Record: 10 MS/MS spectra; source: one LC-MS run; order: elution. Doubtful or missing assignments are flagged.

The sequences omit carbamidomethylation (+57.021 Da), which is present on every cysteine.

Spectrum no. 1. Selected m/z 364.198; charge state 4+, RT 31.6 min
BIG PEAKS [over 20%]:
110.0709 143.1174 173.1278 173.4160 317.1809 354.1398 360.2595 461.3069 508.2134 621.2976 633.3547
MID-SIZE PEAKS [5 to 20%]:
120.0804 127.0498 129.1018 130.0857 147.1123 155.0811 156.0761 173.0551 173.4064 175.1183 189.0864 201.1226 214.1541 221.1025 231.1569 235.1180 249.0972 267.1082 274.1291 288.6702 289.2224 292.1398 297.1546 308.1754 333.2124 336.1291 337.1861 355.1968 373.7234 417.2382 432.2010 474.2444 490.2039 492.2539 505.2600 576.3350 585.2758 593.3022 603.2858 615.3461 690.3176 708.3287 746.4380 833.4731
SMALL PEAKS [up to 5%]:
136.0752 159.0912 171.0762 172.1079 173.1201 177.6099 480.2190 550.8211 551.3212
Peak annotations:
110.0709	H immonium
129.1018	y1-18
130.0857	y1-17
147.1123	y1
155.0811	PG internal
173.0551	GD internal
173.1278	LS-28 internal
189.0864	a2
201.1226	LS internal
214.1541	AK(me) internal
231.1569	y4(2+)
235.1180	HP internal
249.0972	EH-18 internal
267.1082	EH internal
288.6702	y5(2+)
289.2224	y2
292.1398	HPG internal
308.1754	y6-18(2+)
317.1809	y6(2+)
336.1291	b3-18
354.1398	b3
355.1968	PGLS internal
360.2595	y3
373.7234	y7(2+)
417.2382	y8(2+)
461.3069	y4
480.2190	a5
490.2039	b5-18
508.2134	b5
550.8211	y11(2+)
551.3212	y11(2+) M+1
576.3350	y5
593.3022	a6
603.2858	b6-18
615.3461	y6-18
621.2976	b6
633.3547	y6
690.3176	b7-18
708.3287	b7
746.4380	y7
833.4731	y8
Shortlist:
#1 SEHPGLSIGDTAK(me)K: strong, 90%
Mods: methylation on K13; Bond coverage: 10 of 13; Order not shown by the fragments: S1-H3, P4-G5

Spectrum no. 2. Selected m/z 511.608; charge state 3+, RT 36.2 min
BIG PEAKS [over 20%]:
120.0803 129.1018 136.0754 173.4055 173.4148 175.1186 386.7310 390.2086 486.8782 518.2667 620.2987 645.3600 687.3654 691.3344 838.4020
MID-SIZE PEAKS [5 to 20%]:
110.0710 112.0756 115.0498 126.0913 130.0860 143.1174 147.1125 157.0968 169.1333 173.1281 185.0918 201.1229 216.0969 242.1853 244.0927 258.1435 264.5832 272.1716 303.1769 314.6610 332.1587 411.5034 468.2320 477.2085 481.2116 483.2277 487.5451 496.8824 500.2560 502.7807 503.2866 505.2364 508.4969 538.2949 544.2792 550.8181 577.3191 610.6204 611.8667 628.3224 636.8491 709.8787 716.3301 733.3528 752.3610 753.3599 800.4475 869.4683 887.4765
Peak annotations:
115.0498	b2
175.1186	y1
216.0969	a3
244.0927	b3
303.1769	y3
314.6610	y6-18(2+)
390.2086	y4
500.2560	y5-18
518.2667	y5
538.2949	y10(2+)
636.8491	y12-17(2+)
645.3600	y12(2+)
687.3654	b7
709.8787	y13(2+)
716.3301	y7-17
733.3528	y7
800.4475	b8
869.4683	b9-18
887.4765	b9
Shortlist:
#1 GGETIK(me)SISQQSGAR: strong, 85%
Mods: methylation on K6; Bond coverage: 10 of 14; Order not shown by the fragments: T4-I5, K6-S7, G13-A14

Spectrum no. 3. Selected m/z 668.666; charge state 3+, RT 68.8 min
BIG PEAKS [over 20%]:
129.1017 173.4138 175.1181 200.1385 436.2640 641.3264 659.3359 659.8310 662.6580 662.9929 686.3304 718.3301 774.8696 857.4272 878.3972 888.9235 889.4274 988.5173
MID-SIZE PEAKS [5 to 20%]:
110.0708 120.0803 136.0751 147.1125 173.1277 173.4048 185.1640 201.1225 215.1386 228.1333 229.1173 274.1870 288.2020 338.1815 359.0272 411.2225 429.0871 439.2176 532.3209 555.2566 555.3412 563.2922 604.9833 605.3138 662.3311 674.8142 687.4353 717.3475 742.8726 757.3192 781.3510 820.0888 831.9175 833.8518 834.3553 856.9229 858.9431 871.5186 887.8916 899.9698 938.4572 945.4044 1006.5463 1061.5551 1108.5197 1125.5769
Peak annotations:
175.1181	y1
200.1385	a2
228.1333	b2
274.1870	y2
439.2176	b4-17
662.6580	precursor-18(3+)
662.9929	precursor-17(3+)
674.8142	y11(2+)
686.3304	y12-64(2+)
717.3475	y6
718.3301	y12(2+)
742.8726	y13-64(2+)
774.8696	y13(2+)
856.9229	y15-64(2+)
857.4272	y15-64(2+) M+1
888.9235	y15(2+)
889.4274	y15(2+) M+1
938.4572	y16(2+)
Shortlist:
#1 QVDLLSAEQM(ox)RQN(deam)AEVR: moderate, 70%
#2 QVDLLSAEQM(ox)RQ(deam)NAEVR: very weak, 25%
Positional isomers that this scan does not fully resolve.

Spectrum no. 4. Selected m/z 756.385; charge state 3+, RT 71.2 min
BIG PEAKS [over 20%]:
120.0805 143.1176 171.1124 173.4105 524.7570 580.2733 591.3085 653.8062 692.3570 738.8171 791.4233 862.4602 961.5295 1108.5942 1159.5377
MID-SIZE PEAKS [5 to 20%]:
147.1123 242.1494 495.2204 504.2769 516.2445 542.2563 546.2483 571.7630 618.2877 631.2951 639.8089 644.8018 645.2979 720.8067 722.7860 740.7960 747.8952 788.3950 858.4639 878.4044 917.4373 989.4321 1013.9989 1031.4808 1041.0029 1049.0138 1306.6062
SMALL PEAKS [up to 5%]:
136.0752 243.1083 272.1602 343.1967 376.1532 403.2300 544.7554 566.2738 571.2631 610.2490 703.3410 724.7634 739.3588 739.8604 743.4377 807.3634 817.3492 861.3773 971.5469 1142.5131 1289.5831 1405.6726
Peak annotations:
120.0805	F immonium
143.1176	a2
147.1123	y1
171.1124	b2
242.1494	b3
243.1083	NQ internal
272.1602	y3-17
343.1967	b4
403.2300	y4
504.2769	y5
516.2445	b10(2+)
571.2631	b11-18(2+)
571.7630	b11-17(2+)
580.2733	b11(2+)
591.3085	y6
644.8018	b12-18(2+)
645.2979	b12-17(2+)
653.8062	b12(2+)
692.3570	y7
703.3410	b13(2+)
788.3950	b8
791.4233	y8
862.4602	y9
917.4373	b9
961.5295	y10
1031.4808	b10
1049.0138	y20(2+)
1108.5942	y11
1142.5131	b11-17
1159.5377	b11
1289.5831	b12-17
1306.6062	b12
1405.6726	b13
Shortlist:
#1 AVATGK(me)MDENQFVAVTSTNAAK: moderate, 75%
#2 AVATGKMD(me)ENQFVAVTSTNAAK: very weak, 10%
Positional isomers that this scan does not fully resolve.

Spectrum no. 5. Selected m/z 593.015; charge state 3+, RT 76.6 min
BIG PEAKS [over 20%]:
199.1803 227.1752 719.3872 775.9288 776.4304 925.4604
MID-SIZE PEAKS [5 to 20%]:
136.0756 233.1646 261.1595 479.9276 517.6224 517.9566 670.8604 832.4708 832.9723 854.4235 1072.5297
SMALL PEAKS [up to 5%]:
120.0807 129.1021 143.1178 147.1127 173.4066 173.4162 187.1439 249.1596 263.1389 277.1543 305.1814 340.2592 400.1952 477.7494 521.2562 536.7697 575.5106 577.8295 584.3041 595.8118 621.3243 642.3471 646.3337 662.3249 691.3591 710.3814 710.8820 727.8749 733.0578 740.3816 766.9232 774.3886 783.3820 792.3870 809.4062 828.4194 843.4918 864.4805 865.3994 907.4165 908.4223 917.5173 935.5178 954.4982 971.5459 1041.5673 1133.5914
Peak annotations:
129.1021	y1-18
147.1127	y1
199.1803	a2
227.1752	b2
305.1814	y3
340.2592	b3
479.9276	y14(3+)
517.6224	y15(3+)
517.9566	y15(3+) M+1
521.2562	y5
577.8295	y11(2+)
642.3471	y12(2+)
670.8604	y13(2+)
691.3591	y7
710.3814	y14-18(2+)
710.8820	y14-18(2+) M+1
719.3872	y14(2+)
766.9232	y15-18(2+)
775.9288	y15(2+)
776.4304	y15(2+) M+1
828.4194	y8
832.4708	y16(2+)
832.9723	y16(2+) M+1
1041.5673	y10
Shortlist:
#1 LLLPGELAK(me)HAVSEGTK: strong, 85%
Mods: methylation on K9; Bond coverage: 12 of 16; Order not shown by the fragments: A8-K9, A11-V12, S13-E14, G15-T16

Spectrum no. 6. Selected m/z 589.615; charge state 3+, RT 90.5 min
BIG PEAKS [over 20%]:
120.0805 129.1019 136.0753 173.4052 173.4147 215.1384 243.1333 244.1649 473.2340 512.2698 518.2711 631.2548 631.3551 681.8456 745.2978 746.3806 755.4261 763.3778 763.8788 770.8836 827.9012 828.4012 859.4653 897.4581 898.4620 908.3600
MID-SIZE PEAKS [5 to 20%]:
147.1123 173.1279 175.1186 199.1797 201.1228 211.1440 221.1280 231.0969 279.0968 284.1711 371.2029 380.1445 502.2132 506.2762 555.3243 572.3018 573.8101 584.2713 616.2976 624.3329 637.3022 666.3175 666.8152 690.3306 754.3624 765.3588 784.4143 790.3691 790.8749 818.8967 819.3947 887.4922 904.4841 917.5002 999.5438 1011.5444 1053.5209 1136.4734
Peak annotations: no assignments
Shortlist: no reliable match

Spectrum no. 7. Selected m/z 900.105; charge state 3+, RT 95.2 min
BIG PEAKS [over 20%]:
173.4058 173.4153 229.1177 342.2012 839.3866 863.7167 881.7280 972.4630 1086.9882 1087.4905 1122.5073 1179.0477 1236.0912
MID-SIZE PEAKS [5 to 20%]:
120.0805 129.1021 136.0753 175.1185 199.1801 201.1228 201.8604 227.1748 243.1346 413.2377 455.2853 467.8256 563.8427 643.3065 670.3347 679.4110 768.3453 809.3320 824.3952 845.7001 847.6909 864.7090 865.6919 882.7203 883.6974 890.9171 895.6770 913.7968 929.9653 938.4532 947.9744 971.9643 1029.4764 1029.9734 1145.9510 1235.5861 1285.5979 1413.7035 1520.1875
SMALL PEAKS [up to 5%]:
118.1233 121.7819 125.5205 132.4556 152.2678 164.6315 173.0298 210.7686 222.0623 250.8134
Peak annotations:
120.0805	F immonium
136.0753	Y immonium
175.1185	y1
199.1801	II-28 internal
201.1228	a2
227.1748	II internal
229.1177	b2
243.1346	EI internal
342.2012	b3
455.2853	b4
643.3065	y11(2+)
768.3453	y6
839.3866	y7
938.4532	y8
972.4630	y17(2+)
1029.9734	y18(2+)
1086.9882	y19(2+)
1087.4905	y19(2+) M+1
1122.5073	y20(2+)
1179.0477	y21(2+)
1235.5861	y22(2+)
1236.0912	y22(2+) M+1
1285.5979	y11
1413.7035	b13
Shortlist:
#1 VEIIANDQGN(deam)RTTPSYVAFTDTER: weak, 45%
#2 VEIIAN(deam)DQGNRTTPSYVAFTDTER: very weak, 35%
#3 VEIIANDQ(deam)GNRTTPSYVAFTDTER: very weak, 5%
Positional isomers that this scan does not fully resolve.

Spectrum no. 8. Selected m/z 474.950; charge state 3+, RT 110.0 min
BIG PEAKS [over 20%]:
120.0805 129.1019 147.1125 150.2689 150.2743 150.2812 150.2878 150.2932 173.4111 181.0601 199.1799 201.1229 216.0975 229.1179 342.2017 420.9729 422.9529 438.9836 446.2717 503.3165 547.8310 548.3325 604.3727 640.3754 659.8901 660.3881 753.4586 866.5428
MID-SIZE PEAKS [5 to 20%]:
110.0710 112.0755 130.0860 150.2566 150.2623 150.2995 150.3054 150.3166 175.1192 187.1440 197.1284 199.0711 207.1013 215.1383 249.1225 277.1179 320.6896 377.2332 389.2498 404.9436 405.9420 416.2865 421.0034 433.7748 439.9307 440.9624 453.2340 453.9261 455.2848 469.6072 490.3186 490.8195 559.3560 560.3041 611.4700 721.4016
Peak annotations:
110.0710	H immonium
129.1019	y1-18
130.0860	y1-17
147.1125	y1
199.0711	b2-17
216.0975	b2
320.6896	y5(2+)
342.2017	LDI internal
377.2332	y6(2+)
416.2865	y3
433.7748	y7(2+)
455.2848	LDII internal
490.3186	y8(2+)
490.8195	y8(2+) M+1
503.3165	y4
547.8310	y9(2+)
548.3325	y9(2+) M+1
604.3727	y10(2+)
640.3754	y5
659.8901	y11-17(2+)
660.3881	y11-17(2+) M+1
753.4586	y6
866.5428	y7
Shortlist:
#1 SQLDIIIHSLK(fo)K: strong, 85%
Mods: formylation on K11; Bond coverage: 9 of 11; Order not shown by the fragments: S1-Q2, L10-K11

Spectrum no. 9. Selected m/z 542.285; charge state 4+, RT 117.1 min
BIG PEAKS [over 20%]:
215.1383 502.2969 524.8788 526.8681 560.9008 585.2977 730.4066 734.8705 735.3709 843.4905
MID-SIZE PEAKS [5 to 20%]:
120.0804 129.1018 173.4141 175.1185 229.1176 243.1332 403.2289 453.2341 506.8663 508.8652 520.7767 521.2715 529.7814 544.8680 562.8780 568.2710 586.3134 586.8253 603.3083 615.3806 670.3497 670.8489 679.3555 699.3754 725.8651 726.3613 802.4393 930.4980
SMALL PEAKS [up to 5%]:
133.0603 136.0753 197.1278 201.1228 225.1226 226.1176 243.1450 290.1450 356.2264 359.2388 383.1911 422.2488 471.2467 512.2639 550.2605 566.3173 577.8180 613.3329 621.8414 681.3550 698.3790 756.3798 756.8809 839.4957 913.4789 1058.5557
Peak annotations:
175.1185	y1
226.1176	b2-17
243.1450	b2
356.2264	b3
359.2388	y3
453.2341	y12(3+)
520.7767	y9-18(2+)
521.2715	y9-17(2+)
529.7814	y9(2+)
568.2710	b5-17
585.2977	b5
603.3083	y5
613.3329	y11-17(2+)
621.8414	y11(2+)
670.3497	y12-18(2+)
679.3555	y12(2+)
681.3550	b6-17
698.3790	b6
725.8651	y13-18(2+)
726.3613	y13-17(2+)
734.8705	y13(2+)
735.3709	y13(2+) M+1
802.4393	y7
913.4789	y8-17
930.4980	y8
1058.5557	y9
Shortlist:
#1 NKLNDLE(-h2o)DALQQAKEDLAR: weak, 55%
#2 NKLNDLED(-h2o)ALQQAKEDLAR: very weak, 35%
Positional isomers that this scan does not fully resolve.

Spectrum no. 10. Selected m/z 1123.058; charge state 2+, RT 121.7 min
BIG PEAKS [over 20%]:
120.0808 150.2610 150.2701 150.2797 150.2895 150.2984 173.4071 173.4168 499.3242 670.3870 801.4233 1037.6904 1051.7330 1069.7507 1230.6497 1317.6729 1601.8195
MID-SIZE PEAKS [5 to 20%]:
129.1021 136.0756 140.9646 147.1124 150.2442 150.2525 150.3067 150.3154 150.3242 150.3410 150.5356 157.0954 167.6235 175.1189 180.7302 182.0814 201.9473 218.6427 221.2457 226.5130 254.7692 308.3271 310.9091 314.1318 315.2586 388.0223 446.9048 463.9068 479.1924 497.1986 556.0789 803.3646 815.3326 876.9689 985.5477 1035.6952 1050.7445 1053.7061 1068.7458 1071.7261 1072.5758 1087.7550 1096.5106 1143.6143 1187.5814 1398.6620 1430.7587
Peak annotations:
120.0808	F immonium
129.1021	y1-18
147.1124	y1
479.1924	b4-18
497.1986	b4
499.3242	y4
670.3870	y6
801.4233	y7
815.3326	b7
985.5477	y9
1072.5758	y10
1143.6143	y11
1230.6497	y12
1317.6729	y13
1430.7587	y14
1601.8195	y16
Shortlist:
#1 FFDSFGNLSSASAIMGNPK(fo)VK: strong, 85%
Mods: formylation on K19; Bond coverage: 12 of 20; Order not shown by the fragments: F1-S4, G6-N7, A13-I14, G16-N17, P18-V20

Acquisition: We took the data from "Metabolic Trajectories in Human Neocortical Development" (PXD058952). Sample origin: Homo sapiens. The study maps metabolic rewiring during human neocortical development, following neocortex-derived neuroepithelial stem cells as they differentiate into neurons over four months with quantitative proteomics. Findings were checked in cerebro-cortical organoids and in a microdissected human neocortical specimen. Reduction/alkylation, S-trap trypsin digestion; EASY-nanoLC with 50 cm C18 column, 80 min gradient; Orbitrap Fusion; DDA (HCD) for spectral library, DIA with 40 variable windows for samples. Protease for the digest: trypsin. Spectra were recorded on Orbitrap Fusion using HCD fragmentation.